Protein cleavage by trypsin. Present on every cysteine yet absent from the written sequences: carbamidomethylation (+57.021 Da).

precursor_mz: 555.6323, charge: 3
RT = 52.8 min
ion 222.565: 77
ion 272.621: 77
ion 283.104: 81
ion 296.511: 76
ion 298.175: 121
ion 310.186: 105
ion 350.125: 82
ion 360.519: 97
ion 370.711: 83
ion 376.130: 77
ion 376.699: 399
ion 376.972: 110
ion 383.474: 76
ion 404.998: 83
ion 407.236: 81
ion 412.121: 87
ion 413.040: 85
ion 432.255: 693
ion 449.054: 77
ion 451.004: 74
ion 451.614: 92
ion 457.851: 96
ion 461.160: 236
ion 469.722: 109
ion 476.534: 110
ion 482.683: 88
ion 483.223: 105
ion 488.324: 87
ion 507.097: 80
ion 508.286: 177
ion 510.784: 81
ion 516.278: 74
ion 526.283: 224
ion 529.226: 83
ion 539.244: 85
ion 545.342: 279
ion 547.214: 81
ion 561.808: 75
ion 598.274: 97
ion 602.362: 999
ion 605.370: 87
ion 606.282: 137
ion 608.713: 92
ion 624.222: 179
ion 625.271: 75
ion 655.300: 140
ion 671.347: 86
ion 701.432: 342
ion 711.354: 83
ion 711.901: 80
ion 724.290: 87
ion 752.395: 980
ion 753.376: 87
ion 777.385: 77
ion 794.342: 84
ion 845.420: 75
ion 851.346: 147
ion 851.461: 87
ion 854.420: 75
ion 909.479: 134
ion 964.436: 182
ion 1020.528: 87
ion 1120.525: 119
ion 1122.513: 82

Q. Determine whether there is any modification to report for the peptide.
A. None to report.

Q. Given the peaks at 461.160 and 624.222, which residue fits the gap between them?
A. Here the gap is 163.062, a match for tyrosine (Y) with its residue mass of 163.063.

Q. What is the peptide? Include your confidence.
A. YCHYVAGLVGIGLSR
Est. probability: 90%

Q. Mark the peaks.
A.
432.255: y4
461.160: b3
545.342: y5
602.362: y6
624.222: b4
701.432: y7
851.346: b7
964.436: b8
1120.525: b10

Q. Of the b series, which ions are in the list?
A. b3, b4, b7, b8 and b10.

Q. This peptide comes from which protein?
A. Squalene synthase (FDFT1, P37268), residues 171 to 185.